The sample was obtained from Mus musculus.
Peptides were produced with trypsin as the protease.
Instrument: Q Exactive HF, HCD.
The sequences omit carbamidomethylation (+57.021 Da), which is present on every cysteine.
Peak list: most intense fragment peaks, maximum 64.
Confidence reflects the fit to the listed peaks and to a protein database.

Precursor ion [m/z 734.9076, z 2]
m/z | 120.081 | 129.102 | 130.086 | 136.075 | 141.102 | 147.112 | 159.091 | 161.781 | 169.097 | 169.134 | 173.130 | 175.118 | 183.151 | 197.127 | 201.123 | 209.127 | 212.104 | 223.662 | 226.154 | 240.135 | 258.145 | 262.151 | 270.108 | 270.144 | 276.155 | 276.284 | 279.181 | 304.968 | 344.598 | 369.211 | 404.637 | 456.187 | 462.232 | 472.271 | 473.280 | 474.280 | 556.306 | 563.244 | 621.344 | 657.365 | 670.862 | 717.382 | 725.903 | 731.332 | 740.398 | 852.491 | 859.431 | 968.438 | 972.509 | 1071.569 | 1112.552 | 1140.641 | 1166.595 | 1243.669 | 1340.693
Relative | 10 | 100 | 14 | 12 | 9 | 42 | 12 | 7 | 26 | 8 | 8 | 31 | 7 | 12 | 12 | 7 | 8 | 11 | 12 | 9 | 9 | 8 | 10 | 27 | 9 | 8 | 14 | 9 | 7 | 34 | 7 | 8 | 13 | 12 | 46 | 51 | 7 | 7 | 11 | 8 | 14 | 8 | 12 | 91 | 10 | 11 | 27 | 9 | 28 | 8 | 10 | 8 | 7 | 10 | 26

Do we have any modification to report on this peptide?
None to report.

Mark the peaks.
129.102	y(1)-H2O
130.086	y(1)-NH3
147.112	y(1)
159.091	W immonium
209.127	b(2)-NH3
226.154	b(2)
258.145	y(2)-H2O
270.108	internal PGD
270.144	internal PAT
276.155	y(2)
279.181	b(3)-H2O
369.211	internal PATV
456.187	internal PGDW
462.232	y(3)
670.862	y(12)++
725.903	prec-H2O++
731.332	y(6)
859.431	y(7)
972.509	y(8)
1071.569	y(9)
1243.669	y(11)

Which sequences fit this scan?
KPATVLKPGDWEK
Probability correct: 0.99